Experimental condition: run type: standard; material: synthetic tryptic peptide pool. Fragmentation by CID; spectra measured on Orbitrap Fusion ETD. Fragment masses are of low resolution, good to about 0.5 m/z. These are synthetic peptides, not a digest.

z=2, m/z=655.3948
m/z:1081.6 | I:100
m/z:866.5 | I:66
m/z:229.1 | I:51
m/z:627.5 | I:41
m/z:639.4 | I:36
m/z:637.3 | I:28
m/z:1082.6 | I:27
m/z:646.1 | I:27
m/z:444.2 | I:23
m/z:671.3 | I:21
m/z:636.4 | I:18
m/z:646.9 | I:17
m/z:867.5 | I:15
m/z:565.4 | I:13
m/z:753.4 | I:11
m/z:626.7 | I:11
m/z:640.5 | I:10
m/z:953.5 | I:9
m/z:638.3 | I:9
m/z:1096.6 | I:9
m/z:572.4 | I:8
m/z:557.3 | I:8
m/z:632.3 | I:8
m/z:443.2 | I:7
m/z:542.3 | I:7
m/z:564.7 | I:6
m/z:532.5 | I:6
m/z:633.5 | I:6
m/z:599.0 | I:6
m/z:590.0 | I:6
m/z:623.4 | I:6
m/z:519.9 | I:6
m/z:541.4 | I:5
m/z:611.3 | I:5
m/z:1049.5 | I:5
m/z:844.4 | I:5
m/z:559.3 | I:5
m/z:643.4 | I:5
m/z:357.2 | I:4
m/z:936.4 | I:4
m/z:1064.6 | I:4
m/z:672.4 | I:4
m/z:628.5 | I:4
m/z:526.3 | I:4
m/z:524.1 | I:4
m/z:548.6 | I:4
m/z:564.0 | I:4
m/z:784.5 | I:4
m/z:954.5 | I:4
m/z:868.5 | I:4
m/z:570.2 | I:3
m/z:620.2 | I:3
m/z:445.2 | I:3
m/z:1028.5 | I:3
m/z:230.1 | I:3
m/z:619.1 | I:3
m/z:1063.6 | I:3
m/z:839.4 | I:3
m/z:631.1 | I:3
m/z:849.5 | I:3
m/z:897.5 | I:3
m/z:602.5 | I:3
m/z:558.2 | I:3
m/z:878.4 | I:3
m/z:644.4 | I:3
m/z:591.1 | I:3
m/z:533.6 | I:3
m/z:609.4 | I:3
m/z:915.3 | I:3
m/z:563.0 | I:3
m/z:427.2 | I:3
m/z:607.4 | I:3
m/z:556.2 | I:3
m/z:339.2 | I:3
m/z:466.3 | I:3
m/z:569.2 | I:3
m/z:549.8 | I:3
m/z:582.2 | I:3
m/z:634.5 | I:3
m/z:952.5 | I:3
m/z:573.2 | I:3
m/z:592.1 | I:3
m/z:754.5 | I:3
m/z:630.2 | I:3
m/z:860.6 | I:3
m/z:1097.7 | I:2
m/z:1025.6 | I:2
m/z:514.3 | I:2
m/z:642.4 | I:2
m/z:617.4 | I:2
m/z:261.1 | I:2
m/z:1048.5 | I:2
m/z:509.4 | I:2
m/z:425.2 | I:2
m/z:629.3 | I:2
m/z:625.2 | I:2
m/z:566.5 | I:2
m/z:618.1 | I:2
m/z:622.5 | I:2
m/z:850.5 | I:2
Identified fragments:
1081.6	b(10)
866.5	b(8)
229.1	y(2)
639.4	b(6)
1082.6	b(10) isotope
444.2	y(4)
671.3	y(6)
867.5	b(8) isotope
753.4	b(7)
640.5	b(6) isotope
953.5	b(9)
1096.6	y(10)
557.3	y(5)
357.2	y(3)
1064.6	b(10)-NH3
672.4	y(6) isotope
526.3	b(5)
784.5	y(7)
954.5	b(9) isotope
445.2	y(4) isotope
1063.6	b(10)-H2O
849.5	b(8)-NH3
897.5	y(8)
558.2	y(5) isotope
339.2	y(3)-H2O
754.5	b(7) isotope
1097.7	y(10) isotope
1025.6	y(9)
Best match: NVAKLLNISQPL - 0.99
Modified residues: none
Calculated mass: 1308.7765 Da
Explained intensity: 52%
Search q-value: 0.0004
Observed mass: 1308.775 Da